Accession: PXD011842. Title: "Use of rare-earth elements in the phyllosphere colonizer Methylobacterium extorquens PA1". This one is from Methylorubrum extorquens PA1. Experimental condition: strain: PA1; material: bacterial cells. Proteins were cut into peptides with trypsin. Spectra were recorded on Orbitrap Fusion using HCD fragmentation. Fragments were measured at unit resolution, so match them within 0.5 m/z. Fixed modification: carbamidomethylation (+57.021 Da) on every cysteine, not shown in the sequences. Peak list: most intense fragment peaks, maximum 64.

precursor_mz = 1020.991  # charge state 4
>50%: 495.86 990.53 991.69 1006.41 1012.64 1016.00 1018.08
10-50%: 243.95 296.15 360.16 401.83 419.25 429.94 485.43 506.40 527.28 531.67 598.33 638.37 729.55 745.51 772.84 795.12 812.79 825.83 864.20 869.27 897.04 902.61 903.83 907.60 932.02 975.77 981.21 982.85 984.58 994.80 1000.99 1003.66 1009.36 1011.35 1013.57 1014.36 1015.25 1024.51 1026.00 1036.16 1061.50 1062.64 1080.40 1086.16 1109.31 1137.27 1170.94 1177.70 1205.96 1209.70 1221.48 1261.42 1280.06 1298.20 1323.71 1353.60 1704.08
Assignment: SYLYAMGLTTEQIHQPLVGVASCWNEAAPCNISLMR, good
Molecular formula: C178H278N48O54S4
Calculated mass: 4079.9366 Da
Matched intensity: 25%
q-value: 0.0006
Observed mass: 4079.935 Da
Order not shown by the fragments: S1-Y4, M6-Q15, P16-A21, S22-N25, E26-A27, P29-I32, L34-R36
Labelled peaks:
m/z 419.25: y3
m/z 495.86: y8++
m/z 506.40: y4
m/z 527.28: b4
m/z 531.67: y9++
m/z 598.33: b5
m/z 869.27: b15++
m/z 990.53: y8
m/z 991.69: y8 iso1
m/z 1061.50: y9
m/z 1062.64: y9 iso1
m/z 1137.27: b21++
m/z 1261.42: y11